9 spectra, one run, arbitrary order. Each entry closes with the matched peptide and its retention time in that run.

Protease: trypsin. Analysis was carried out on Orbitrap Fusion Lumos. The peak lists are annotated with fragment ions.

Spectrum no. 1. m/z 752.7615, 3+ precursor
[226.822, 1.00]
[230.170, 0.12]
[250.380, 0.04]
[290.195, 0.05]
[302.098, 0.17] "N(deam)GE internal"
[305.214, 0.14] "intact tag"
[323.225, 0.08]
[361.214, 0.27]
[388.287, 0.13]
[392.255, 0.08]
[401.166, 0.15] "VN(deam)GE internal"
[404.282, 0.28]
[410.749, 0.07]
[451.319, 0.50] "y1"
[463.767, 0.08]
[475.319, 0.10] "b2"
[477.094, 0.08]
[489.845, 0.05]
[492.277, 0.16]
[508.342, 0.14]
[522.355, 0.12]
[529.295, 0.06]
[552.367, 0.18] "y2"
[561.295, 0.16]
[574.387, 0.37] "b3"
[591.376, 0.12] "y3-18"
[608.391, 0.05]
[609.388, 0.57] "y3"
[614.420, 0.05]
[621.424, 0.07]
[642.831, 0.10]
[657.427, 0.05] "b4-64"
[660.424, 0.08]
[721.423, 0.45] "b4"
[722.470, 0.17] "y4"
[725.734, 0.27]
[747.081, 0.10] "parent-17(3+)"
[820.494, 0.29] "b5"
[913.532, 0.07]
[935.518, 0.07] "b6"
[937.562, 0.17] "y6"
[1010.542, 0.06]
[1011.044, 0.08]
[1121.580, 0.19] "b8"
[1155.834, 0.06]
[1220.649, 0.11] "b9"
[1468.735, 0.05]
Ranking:
  (tmtpro)-GLVM(ox)VN(deam)GEVVSQLGTK(tmtpro) (confidence 0.99)
Retention time: 74.0 min

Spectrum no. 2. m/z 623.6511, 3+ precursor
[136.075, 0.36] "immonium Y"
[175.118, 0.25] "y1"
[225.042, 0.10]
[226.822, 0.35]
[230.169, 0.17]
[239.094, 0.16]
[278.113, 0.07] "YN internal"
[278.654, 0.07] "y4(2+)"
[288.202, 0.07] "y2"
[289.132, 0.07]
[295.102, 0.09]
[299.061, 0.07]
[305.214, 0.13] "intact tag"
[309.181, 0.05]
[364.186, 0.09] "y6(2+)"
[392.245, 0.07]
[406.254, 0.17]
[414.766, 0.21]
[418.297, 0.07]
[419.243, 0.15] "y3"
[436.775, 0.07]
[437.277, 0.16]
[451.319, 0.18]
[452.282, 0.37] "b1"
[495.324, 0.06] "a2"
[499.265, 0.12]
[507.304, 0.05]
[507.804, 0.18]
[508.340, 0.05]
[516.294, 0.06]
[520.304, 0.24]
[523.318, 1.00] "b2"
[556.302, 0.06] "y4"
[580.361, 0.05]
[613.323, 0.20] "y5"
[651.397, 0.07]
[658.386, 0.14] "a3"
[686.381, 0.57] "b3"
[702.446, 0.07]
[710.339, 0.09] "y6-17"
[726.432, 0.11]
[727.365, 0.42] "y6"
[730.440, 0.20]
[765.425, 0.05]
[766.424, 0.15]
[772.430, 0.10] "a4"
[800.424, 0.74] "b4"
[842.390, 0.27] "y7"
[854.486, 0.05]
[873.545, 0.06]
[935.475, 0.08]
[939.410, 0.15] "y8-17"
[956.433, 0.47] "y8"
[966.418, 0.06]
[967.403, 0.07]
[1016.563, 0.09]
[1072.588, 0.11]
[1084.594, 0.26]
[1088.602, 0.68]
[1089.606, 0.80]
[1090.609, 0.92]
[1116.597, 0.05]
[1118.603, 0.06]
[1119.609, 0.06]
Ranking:
  (tmtpro)-FAYNINN(deam)NGHMLR (confidence 0.99)
Retention time: 61.3 min

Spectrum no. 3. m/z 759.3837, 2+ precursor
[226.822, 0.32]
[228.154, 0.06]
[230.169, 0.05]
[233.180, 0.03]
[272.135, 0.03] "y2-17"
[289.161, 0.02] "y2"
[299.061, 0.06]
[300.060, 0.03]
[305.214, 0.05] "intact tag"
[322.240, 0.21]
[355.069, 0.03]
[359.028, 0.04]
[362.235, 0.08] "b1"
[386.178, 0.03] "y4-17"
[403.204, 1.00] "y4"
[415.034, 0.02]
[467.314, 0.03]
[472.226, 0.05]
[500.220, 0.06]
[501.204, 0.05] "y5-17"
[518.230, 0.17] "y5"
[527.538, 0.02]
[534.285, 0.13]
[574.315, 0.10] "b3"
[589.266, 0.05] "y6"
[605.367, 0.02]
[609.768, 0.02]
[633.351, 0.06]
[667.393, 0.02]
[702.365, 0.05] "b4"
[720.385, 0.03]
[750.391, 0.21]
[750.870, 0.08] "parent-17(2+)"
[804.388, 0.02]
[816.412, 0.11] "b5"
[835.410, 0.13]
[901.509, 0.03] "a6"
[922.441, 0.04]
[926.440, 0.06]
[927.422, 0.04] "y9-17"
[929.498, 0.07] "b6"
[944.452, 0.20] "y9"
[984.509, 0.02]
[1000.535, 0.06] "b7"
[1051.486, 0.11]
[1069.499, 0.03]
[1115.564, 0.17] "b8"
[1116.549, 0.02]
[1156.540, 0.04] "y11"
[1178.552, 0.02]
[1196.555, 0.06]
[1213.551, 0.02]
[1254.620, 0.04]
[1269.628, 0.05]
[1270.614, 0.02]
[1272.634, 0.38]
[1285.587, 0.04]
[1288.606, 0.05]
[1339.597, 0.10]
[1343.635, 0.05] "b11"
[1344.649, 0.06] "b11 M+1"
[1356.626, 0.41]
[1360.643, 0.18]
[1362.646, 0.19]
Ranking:
  (tmtpro)-GPDQNLAN(deam)GGNR (confidence 0.99)
Retention time: 32.5 min

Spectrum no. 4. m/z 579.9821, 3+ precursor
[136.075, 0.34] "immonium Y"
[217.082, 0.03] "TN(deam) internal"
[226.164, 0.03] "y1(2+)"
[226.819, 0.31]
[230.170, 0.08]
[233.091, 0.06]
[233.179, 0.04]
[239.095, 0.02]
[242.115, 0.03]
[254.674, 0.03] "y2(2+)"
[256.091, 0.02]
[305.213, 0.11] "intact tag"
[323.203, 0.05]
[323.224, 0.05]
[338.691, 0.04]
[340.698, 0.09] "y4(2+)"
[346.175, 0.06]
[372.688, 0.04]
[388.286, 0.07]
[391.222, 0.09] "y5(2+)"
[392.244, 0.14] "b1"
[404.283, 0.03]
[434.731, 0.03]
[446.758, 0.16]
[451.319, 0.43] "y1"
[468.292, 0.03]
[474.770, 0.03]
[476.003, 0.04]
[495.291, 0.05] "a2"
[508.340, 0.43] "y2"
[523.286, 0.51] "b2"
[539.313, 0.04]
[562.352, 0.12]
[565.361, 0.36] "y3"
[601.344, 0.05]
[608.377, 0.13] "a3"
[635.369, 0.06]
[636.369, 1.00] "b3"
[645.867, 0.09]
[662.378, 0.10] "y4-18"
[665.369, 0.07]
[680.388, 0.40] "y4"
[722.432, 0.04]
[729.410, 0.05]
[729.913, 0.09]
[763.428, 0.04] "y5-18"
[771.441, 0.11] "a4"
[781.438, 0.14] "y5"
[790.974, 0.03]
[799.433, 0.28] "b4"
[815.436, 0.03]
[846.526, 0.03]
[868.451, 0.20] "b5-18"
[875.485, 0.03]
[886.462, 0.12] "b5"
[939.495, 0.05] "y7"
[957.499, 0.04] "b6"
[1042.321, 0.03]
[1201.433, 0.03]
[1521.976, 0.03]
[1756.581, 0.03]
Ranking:
  (tmtpro)-SMLYSATN(deam)GGK(tmtpro) (confidence 0.99)
Retention time: 57.8 min

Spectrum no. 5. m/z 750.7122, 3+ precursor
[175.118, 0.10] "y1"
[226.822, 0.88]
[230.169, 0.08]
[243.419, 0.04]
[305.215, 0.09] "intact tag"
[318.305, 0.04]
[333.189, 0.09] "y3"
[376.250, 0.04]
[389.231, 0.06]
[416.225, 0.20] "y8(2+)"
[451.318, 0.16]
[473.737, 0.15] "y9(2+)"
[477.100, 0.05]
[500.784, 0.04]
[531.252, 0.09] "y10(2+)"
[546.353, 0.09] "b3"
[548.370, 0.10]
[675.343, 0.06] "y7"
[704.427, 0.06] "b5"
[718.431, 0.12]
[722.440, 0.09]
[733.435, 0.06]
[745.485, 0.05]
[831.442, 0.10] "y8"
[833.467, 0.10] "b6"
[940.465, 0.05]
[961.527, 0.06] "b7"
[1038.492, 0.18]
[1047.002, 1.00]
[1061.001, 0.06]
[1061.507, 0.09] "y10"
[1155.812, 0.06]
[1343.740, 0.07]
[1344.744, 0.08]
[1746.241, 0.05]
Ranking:
  (tmtpro)-GAISAQ(deam)QLDDDRAAAESAR (confidence 0.95)
Retention time: 49.4 min

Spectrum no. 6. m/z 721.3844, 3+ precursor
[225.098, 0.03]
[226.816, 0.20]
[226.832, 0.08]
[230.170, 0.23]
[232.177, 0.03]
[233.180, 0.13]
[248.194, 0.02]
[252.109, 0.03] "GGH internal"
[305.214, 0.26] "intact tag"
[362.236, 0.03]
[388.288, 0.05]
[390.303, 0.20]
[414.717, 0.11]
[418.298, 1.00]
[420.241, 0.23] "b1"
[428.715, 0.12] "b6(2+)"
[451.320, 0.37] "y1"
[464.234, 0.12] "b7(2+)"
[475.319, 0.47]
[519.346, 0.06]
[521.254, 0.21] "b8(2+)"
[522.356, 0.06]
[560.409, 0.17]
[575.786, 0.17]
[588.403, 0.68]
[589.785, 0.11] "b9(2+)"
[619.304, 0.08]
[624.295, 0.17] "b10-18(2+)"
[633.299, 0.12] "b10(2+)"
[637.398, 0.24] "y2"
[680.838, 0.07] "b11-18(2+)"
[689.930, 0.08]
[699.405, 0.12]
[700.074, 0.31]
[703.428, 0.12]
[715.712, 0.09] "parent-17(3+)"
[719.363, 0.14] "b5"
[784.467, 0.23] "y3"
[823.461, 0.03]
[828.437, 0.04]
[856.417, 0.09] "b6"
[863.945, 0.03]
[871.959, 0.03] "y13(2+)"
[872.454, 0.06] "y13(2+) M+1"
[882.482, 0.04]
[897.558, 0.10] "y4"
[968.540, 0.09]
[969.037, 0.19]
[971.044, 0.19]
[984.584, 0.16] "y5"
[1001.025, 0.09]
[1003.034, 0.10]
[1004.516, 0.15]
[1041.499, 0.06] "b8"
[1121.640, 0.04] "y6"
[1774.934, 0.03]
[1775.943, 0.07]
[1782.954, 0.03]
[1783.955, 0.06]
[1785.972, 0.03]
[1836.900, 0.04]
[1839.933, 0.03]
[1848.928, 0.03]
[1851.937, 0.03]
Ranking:
  (tmtpro)-N(deam)NAGGHANHSLFWK(tmtpro) (confidence 0.98)
Retention time: 58.8 min

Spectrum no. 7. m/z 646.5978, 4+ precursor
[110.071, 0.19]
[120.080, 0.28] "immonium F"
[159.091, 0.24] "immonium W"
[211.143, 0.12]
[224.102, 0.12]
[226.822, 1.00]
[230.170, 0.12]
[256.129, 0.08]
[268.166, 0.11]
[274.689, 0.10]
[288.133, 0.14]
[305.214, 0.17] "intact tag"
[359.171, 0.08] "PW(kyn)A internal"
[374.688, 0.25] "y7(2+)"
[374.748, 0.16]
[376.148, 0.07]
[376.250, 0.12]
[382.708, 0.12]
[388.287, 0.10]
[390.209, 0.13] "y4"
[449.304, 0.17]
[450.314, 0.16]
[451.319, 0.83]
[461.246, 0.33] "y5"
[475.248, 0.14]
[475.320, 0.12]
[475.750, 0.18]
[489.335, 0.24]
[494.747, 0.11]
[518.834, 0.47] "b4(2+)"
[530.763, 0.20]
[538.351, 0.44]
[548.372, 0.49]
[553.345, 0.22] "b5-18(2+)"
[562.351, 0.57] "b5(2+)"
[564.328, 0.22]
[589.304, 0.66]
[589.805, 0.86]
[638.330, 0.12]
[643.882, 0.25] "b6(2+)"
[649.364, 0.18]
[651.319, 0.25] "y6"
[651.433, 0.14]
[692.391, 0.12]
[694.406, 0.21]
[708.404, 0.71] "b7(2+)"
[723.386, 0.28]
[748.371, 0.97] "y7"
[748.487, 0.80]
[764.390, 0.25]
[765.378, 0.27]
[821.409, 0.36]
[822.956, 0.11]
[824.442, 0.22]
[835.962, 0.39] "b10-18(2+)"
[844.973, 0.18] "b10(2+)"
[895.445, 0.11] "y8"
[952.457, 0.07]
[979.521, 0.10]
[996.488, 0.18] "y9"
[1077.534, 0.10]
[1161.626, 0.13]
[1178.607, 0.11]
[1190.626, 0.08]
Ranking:
  (tmtpro)-EK(tmtpro)GISYETATFPW(kyn)AASGR (confidence 0.90)
Retention time: 71.0 min

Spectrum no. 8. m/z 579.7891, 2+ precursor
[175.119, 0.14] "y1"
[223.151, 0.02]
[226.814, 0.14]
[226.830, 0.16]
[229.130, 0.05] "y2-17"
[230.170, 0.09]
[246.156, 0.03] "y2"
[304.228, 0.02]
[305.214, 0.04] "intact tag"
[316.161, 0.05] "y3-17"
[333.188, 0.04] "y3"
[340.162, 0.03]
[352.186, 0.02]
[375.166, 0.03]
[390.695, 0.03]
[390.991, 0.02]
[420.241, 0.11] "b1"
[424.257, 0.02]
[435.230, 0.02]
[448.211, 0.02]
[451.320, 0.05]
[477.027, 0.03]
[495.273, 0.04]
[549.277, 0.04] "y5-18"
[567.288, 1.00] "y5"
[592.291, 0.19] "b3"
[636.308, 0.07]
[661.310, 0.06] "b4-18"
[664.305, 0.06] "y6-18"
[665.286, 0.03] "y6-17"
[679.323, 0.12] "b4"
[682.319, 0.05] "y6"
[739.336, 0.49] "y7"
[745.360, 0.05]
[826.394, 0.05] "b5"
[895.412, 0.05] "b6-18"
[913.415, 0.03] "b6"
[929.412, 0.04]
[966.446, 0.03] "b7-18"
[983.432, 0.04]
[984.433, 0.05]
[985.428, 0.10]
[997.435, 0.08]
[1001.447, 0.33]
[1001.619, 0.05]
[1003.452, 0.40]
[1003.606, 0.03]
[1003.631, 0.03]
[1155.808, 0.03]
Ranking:
  (tmtpro)-DGN(deam)SFSAR (confidence 0.99)
Retention time: 33.7 min

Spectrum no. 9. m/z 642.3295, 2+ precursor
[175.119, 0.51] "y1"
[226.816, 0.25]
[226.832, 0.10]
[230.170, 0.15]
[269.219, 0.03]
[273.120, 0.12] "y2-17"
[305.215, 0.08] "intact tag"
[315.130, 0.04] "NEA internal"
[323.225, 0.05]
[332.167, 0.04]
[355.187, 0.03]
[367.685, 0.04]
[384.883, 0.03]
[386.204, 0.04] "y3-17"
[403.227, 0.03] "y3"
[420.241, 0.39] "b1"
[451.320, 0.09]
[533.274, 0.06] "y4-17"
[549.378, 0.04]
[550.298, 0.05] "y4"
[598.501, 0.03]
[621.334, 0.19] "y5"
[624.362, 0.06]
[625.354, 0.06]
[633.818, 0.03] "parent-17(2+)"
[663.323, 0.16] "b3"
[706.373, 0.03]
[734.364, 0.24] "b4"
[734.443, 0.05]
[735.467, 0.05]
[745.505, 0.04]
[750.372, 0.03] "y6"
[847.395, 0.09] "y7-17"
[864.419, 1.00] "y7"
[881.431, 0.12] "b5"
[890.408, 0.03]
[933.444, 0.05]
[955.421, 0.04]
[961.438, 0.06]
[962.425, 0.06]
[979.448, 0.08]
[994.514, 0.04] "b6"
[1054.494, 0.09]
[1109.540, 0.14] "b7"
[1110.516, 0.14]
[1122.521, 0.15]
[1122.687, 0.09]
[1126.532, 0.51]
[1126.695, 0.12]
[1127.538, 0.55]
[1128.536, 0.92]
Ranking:
  (tmtpro)-N(deam)NEAFLDR (confidence 0.99)
Retention time: 50.4 min